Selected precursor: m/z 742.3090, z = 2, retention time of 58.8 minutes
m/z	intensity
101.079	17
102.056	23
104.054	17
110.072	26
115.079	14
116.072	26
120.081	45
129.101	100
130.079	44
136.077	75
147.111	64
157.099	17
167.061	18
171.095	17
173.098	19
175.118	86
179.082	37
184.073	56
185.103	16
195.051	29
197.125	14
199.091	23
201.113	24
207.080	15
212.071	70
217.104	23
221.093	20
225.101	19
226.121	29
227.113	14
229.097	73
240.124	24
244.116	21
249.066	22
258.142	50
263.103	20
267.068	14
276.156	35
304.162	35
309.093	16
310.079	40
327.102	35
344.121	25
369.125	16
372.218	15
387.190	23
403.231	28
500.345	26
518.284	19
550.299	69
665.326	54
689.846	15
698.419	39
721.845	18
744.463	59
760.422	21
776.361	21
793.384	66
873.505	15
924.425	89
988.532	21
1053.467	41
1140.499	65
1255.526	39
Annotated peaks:
mz,ion
924.43,y7
175.12,y1
550.30,y4
793.38,y6
1140.50,y9
665.33,y5
120.08,F immonium
1053.47,y8
1255.53,y10
304.16,y2
403.23,y3
344.12,b3
102.06,E immonium
776.36,y6-NH3
104.05,M immonium
Rank 1: NNDSEMQDFVER (near certain, 99%)
Calculated mass: 1482.6045 Da
Precursor mass error: -0.7 ppm
Share of listed intensity explained: 32%
Bonds covered: 10 of 11
Observed mass: 1482.603 Da

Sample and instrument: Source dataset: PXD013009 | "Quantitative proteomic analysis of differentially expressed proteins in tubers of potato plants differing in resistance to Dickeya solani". organism=Solanum tuberosum. The study compares tuber proteomes of potato cultivars and diploid Solanum hybrid clones that are highly resistant or susceptible to the soft-rot bacterium Dickeya solani. Tubers were wounded and inoculated with bacteria, mock-inoculated with water, or left intact, and sampled 8 hours later for label-free proteomics. Experimental condition: material: tuber tissue. Digested with trypsin. Mass spectrometer: Q Exactive.